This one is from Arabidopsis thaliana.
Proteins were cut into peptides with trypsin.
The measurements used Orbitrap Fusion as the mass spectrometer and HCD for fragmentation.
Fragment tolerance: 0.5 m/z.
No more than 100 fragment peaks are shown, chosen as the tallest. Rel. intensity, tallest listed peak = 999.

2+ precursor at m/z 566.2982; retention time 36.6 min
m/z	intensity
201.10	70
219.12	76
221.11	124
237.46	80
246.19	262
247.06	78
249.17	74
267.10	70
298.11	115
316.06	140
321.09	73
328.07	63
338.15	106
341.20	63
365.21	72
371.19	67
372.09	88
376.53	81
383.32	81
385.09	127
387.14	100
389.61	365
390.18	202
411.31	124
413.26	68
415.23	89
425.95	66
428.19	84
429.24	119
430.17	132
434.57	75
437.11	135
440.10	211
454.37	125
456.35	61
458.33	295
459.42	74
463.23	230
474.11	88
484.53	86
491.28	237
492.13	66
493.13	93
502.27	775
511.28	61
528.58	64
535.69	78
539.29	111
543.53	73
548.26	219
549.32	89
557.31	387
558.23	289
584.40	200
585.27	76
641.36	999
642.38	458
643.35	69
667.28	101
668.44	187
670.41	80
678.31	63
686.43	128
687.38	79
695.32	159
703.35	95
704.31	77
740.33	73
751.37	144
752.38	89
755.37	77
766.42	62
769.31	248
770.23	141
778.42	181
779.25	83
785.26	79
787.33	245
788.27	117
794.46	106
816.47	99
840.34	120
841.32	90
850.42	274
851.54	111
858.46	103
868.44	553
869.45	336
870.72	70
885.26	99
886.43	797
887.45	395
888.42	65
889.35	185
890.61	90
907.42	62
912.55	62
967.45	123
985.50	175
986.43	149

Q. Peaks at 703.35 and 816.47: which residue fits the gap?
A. The distance between the peaks is 113.12, which fits the residue mass of leucine or isoleucine (L/I), 113.08.

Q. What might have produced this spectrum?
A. EGEIKETVVGA (firm, 99%)

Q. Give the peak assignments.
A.
246.19  y3
298.11  b3-H2O
316.06  b3
428.19  y5-H2O
429.24  b4
502.27  y10^2
539.29  b5-H2O
686.43  b6 or y7-NH3
703.35  y7
769.31  b7-H2O
770.23  b7-H2O M+1
787.33  b7
788.27  b7 M+1
816.47  y8
868.44  b8-H2O
869.45  b8-H2O M+1
886.43  b8
887.45  b8 M+1
967.45  b9-H2O
985.50  b9

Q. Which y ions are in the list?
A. y3, y7, y8 and y10.

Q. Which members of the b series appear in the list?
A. b3, b4, b7, b8 and b9.